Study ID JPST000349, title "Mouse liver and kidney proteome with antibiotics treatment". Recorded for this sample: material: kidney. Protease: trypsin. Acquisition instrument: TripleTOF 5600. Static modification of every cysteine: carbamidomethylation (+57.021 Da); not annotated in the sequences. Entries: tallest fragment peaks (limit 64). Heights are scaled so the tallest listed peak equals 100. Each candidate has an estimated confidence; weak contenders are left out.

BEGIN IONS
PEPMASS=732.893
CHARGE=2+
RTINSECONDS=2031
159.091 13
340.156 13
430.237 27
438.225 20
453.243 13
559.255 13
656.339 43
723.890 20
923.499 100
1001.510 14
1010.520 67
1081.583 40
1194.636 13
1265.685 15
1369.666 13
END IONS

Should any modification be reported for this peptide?
No reportable modification.

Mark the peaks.
  430.237 y4
  656.339 y6
  923.499 y9
  1010.520 y10
  1081.583 y11
  1194.636 y12
  1265.685 y13
  453.243 y9-18^2
  723.890 p-18^2

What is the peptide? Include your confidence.
QAALASPAVPEPSAR 0.99